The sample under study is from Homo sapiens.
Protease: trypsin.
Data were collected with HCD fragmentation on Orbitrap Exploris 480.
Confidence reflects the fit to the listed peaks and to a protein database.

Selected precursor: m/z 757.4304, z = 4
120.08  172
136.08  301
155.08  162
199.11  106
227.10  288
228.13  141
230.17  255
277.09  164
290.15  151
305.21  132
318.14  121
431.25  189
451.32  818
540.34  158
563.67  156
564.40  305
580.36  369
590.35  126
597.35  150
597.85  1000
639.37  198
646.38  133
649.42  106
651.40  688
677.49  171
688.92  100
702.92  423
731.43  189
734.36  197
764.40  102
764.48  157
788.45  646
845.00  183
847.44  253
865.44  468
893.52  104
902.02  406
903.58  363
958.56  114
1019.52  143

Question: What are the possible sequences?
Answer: [TMTpro]-LNK[TMTpro]DDPIGNINLAM[Oxidation]EIAEK[TMTpro]
How sure: confident
Other contenders: none

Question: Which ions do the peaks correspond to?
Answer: y1 = 451.32, y2 = 580.36, y3 = 651.40, y4 = 764.48, y5 = 893.52, b4^2+ = 540.34, b5^2+ = 597.85, b6^2+ = 646.38, b7^2+ = 702.92, b8^2+ = 731.43, b9^2+ = 788.45, b10^2+ = 845.00, b11^2+ = 902.02, b12^2+ = 958.56, int NI = 228.13, int M[Oxidation]E = 277.09, intact tag = 305.21

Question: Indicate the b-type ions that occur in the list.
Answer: b4, b5, b6, b7, b8, b9, b10, b11 and b12.

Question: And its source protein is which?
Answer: Alpha-actinin-2 (ACTN2, P35609), residues 203 to 221.

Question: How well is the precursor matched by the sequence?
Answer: Expected m/z 757.4308; deviation -0.5 ppm.